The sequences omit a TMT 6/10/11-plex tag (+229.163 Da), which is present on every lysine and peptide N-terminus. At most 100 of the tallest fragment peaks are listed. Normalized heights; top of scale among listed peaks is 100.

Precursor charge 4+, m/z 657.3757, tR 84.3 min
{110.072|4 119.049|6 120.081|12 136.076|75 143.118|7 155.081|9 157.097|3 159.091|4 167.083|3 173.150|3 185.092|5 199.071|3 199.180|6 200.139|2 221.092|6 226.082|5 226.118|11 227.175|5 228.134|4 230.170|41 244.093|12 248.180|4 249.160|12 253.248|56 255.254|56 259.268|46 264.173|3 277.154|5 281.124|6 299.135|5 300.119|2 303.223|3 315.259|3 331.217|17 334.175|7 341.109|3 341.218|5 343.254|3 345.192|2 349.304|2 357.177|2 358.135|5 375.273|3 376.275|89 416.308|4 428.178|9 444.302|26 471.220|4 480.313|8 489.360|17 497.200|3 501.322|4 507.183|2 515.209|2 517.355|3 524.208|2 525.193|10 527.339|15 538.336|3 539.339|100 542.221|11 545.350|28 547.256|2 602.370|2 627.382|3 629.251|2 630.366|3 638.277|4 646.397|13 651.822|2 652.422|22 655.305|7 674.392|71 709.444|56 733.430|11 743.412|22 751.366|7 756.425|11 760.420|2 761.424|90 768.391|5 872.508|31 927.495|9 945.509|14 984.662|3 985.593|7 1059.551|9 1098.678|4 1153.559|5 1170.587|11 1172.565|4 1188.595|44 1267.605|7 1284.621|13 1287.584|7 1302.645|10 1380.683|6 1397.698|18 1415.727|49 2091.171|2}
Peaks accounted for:
376.28	y1 +K
539.34	y2 +Y
652.42	y3 +L
709.44	y4 +G
872.51	y5 +Y
985.59	y6 +L
1098.68	y7 +I
331.22	b1 +T
444.30	b2 +L
545.35	b3 +T
674.39	b4 +E
761.42	b5 +S
945.51	b7 +PS
1059.55	b8 +N
1188.60	b9 +E
1302.65	b10 +N
1415.73	b11 +L
527.34	b3-H2O
743.41	b5-H2O
927.50	b7-H2O
1170.59	b9-H2O
1284.62	b10-H2O
1397.70	b11-H2O
303.22	a1
416.31	a2
517.36	a3
646.40	a4
733.43	a5
157.10	SP-CO internal
167.08	SP-H2O internal
185.09	SP internal
199.18	LL-CO internal
200.14	NL-CO internal
221.09	YG internal
226.08	NE-H2O internal
227.18	LL internal
228.13	NL internal
244.09	NE internal
249.16	LY-CO internal
277.15	LY internal
281.12	PSN-H2O internal
299.14	PSN internal
334.18	LYG internal
341.22	NLL internal
357.18	ENL internal
358.14	NEN internal
428.18	PSNE internal
471.22	NENL internal
542.22	PSNEN internal
655.31	PSNENL internal
136.08	Imm-Y
230.17	cleaved tag
Suggested sequence: TLTESPSNENLLILYGLYK
Confidence in the match: 0.99
Next best: none
Formula: C115[13C]8H198N24[15N]2O36 | Monoisotopic mass: 2625.4671 Da | Mass error: +2.5 ppm | Explained intensity: 74% | From protein: ACB domain-containing protein (KIW84_024132, A0A9D4YET4) | Location: 52-70 | Protein's organism: Pisum sativum

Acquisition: Sample: Lathyrus oleraceus subsp. oleraceus. Conditions of this sample: material: seed protein isolate. Proteolytic enzyme: trypsin. The spectra were recorded on Q Exactive.